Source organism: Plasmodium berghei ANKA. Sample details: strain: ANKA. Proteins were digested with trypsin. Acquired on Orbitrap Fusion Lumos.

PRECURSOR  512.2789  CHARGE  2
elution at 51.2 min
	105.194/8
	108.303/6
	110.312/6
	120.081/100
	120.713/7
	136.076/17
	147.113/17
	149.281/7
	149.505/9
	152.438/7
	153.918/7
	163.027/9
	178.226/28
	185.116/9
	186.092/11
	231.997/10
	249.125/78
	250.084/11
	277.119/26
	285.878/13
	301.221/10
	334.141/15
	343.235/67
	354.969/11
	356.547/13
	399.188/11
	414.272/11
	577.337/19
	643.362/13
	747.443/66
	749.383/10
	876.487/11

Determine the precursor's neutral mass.
1022.543 Da, found by subtracting 1.00728 from the m/z and multiplying the difference by 2.

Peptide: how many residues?
9 residues long.

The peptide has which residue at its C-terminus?
Lysine (K)

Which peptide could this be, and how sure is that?
FEGIYAPVK (confidence 99%)

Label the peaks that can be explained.
Imm-F 120.081
a2 249.125
y3 343.235
y7 747.443
b2 277.119
y5 577.337
y1 147.113
Imm-Y 136.076
b3 334.141
y8 876.487
y4 414.272

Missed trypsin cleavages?
Count: 0.

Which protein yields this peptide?
HECT-type E3 ubiquitin transferase (PBANKA_0928700, A0A509AQ31), residues 123 to 131.

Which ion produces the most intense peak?
m/z 120.081, ion Imm-F, the immonium ion of phenylalanine.

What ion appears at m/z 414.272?
You are looking at y4 at m/z 414.272, which corresponds to the last 4 residues (APVK), charge 1+.